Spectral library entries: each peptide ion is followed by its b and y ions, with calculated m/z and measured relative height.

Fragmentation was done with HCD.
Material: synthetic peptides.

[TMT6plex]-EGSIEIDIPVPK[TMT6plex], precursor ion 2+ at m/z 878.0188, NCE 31
359.213	7% <b1>
376.276	2% <y1>
416.234	2% <b2>
473.328	100% <y2>
503.266	6% <b3>
572.397	3% <y3>
616.350	8% <b4>
669.450	47% <y4>
745.393	17% <b5>
782.534	26% <y5>
858.477	12% <b6>
897.561	9% <y6>
973.504	55% <b7>
1010.645	5% <y7>
1086.588	36% <b8>
1139.687	4% <y8>
1183.641	5% <b9>
1252.771	1% <y9>
1282.709	26% <b10>
1396.825	2% <y11>

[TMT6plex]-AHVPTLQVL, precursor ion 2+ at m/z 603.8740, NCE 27
132.102	1% <y1>
231.170	4% <y2>
359.229	4% <y3>
368.221	5% <b5^2>
424.763	10% <b6^2>
438.266	3% <b2>
488.793	100% <b7^2>
537.335	19% <b3>
538.327	47% <b8^2>
670.413	4% <y6>
735.435	2% <b5>
848.519	6% <b6>
976.578	3% <b7>

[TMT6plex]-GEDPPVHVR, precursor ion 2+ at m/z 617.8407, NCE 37
175.119	26% <y1>
274.187	2% <y2>
287.192	4% <b1>
416.234	5% <b2>
481.251	3% <b7^2>
531.261	78% <b3>
628.314	3% <b4>
704.420	100% <y6>
824.435	9% <b6>
961.494	3% <b7>

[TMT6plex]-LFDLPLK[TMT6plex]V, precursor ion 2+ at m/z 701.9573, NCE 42
343.254	29% <b1>
475.344	17% <y2>
490.323	11% <b2>
588.428	5% <y3>
605.350	100% <b3>
643.418	6% <b7^2>
685.481	49% <y4>
718.434	24% <b4>
798.565	21% <y5>
815.486	5% <b5>
913.592	5% <y6>
928.570	5% <b6>
1060.660	7% <y7>

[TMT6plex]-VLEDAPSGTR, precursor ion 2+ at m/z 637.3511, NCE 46
175.119	49% <y1>
259.140	11% <y5^2>
276.167	5% <y2>
329.239	51% <b1>
333.188	8% <y3>
420.220	5% <y4>
442.323	23% <b2>
473.235	1% <y9^2>
517.273	19% <y5>
571.365	16% <b3>
588.310	100% <y6>
686.392	91% <b4>
703.337	10% <y7>
757.429	20% <b5>
832.380	4% <y8>
854.482	1% <b6>
941.514	1% <b7>
945.464	6% <y9>